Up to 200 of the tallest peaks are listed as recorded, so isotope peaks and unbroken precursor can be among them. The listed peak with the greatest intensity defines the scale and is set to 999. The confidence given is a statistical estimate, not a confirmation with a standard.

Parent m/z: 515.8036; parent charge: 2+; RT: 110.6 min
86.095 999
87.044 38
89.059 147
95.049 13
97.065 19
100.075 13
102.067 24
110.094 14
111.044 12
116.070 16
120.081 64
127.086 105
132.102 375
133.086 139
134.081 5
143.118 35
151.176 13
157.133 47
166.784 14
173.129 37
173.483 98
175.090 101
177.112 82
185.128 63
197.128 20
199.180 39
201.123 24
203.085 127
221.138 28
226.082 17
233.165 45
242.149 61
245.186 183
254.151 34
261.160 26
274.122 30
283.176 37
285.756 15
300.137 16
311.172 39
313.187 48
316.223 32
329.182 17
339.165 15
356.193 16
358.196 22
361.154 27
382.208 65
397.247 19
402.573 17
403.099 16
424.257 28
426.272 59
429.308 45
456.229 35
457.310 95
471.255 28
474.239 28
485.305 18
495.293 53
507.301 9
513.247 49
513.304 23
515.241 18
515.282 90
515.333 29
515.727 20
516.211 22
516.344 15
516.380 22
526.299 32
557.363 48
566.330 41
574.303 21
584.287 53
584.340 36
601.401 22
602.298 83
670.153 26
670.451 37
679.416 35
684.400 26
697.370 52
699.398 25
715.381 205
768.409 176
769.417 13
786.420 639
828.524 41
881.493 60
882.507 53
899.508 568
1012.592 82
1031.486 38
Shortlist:
1) AMASLGALALL (99%)
PTMs: none; Formula: C46H83N11O13S; Monoisotopic mass: 1029.5893 Da; Precursor mass error: +3.3 ppm; Explained intensity: 65%; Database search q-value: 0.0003; Taxon: Homo sapiens; Measured neutral mass: 1029.593 Da; Order taken from the database: A1-M2, G6-A7
Fragment assignments: 86.10 is L/I immonium, 132.10 is y1, 157.13 is AL-CO internal, 173.13 is SL-CO internal, 175.09 is a2, 185.13 is AL internal, 201.12 is SL internal, 203.09 is b2, 242.15 is LGA internal, 245.19 is y2, 274.12 is b3, 313.19 is GALA internal, 316.22 is y3, 329.18 is ASLG internal, 361.15 is b4, 429.31 is y4, 456.23 is b5-H2O, 474.24 is b5, 513.25 is b6-H2O, 557.36 is y6, 574.30 is a7, 584.29 is b7-H2O, 602.30 is b7, 670.45 is y7, 697.37 is b8-H2O, 715.38 is b8, 768.41 is b9-H2O, 769.42 is b9-H2O 13C, 786.42 is b9, 828.52 is y9, 881.49 is b10-H2O, 899.51 is b10

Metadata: The biological material was derived from Homo sapiens. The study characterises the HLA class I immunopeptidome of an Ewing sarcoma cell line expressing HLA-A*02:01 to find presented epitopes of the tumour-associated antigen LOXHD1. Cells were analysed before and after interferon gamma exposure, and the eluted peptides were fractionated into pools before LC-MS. Proteolytic digestion was not part of the sample preparation. Instrument: Orbitrap Fusion.